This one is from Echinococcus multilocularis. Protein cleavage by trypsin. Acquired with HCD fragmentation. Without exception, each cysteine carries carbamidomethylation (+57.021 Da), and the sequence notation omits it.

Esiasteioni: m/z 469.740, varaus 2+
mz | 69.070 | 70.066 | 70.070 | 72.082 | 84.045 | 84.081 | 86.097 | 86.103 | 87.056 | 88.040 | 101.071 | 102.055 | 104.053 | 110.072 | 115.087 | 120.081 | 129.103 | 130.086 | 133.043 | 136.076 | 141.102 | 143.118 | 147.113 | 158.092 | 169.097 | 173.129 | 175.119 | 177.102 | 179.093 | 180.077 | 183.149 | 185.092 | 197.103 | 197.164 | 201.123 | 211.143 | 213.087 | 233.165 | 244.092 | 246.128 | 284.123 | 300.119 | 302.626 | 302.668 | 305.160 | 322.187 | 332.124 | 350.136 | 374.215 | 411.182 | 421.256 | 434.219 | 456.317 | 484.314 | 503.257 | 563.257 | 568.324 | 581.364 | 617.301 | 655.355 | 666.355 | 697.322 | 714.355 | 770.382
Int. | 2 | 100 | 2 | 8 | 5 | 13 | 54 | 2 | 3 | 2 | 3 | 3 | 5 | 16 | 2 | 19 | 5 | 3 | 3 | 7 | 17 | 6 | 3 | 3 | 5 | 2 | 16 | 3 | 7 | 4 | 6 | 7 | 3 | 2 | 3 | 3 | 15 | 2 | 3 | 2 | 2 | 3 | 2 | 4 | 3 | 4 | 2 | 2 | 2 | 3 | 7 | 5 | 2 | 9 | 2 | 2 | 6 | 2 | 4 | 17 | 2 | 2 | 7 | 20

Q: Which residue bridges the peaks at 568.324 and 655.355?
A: For a gap of 87.031, the match is serine (S), with residue mass 87.032.

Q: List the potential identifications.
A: APDSFVFR, probability 0.99

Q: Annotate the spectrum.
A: 175.12 y1, 322.19 y2, 421.26 y3, 568.32 y4, 655.36 y5, 770.38 y6, 434.22 y7^2, 169.10 b2, 284.12 b3, 158.09 y1-NH3, 305.16 y2-NH3, 141.10 a2, 185.09 internal-PD-CO, 213.09 internal-PD, 300.12 internal-PDS, 332.12 internal-DSF-H2O, 350.14 internal-DSF, 70.07 immonium P, 72.08 immonium V, 88.04 immonium D, 120.08 immonium F

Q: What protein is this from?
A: Fragile X mental retardation syndrome (EmuJ_000853200, A0A068Y817), residues 26 to 33.

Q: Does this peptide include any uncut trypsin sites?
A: No site was missed.